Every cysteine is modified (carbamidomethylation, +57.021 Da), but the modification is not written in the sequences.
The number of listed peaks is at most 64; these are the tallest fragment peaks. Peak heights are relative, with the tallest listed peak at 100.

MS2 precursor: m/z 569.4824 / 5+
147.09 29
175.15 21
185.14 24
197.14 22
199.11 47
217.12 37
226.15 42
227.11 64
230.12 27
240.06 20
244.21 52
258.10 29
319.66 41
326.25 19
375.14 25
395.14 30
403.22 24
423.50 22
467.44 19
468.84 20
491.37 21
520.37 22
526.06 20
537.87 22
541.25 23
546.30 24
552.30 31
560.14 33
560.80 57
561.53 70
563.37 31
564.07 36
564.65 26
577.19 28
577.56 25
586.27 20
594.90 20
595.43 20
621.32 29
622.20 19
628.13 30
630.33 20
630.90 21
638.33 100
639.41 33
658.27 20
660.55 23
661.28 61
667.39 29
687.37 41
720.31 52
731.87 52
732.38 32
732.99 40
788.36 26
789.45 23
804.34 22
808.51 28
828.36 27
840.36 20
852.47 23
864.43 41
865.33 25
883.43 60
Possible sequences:
1. VPEPCHPKVPEPCQPKVPEPCHPK (0.99)
Mods: only the fixed ones
Molecular formula: C125H195N35O35S3
Cleavages seen: 9 of 23
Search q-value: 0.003
Source protein: Cornifin-B (SPRR1B, P22528)
Organism: Homo sapiens
Order taken from the database: V1-P2, P4-H6, P7-Q14, P15-V17, P18-E19, C21-H22
Fragment annotation:
147.09 29 y1
175.15 21 n/a
185.14 24 n/a
197.14 22 b2
199.11 47 n/a
217.12 37 n/a
226.15 42 y2-H2O
227.11 64 n/a
230.12 27 n/a
240.06 20 n/a
244.21 52 y2
258.10 29 n/a
319.66 41 n/a
326.25 19 b3
375.14 25 n/a
395.14 30 n/a
403.22 24 n/a
423.50 22 n/a
467.44 19 n/a
468.84 20 n/a
491.37 21 n/a
520.37 22 n/a
526.06 20 n/a
537.87 22 n/a
541.25 23 y4
546.30 24 n/a
552.30 31 n/a
560.14 33 n/a
560.80 57 n/a
561.53 70 n/a
563.37 31 n/a
564.07 36 n/a
564.65 26 n/a
577.19 28 n/a
577.56 25 n/a
586.27 20 n/a
594.90 20 n/a
595.43 20 n/a
621.32 29 y5-NH3
622.20 19 n/a
628.13 30 n/a
630.33 20 n/a
630.90 21 n/a
638.33 100 y5
639.41 33 y5+i
658.27 20 n/a
660.55 23 n/a
661.28 61 n/a
667.39 29 n/a
687.37 41 n/a
720.31 52 b6
731.87 52 n/a
732.38 32 n/a
732.99 40 n/a
788.36 26 n/a
789.45 23 n/a
804.34 22 n/a
808.51 28 n/a
828.36 27 b14^2
840.36 20 y21^3
852.47 23 n/a
864.43 41 y7
865.33 25 y7+i
883.43 60 y22^3

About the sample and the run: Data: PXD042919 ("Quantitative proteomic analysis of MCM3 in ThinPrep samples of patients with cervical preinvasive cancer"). Organism: Homo sapiens. Pilot clinical proteomics study testing whether proteins measured in residual ThinPrep cervical cytology samples (notably MCM3 and EVPL) can discriminate women with no lesion (NILM), ASC-US and low-grade lesion or worse (≥LSIL). These runs are the label-free DDA shotgun analyses of individual patient ThinPrep samples, measured in monthly batches on two Orbitrap instruments; targeted PRM was used for quantification. Recorded for this sample: material: cervical cytology cells (ThinPrep liquid-based sample); method: Orbitrap Fusion, DDA. Enzyme used for proteolysis: trypsin. The fragment scans are low resolution (about ±0.5 m/z).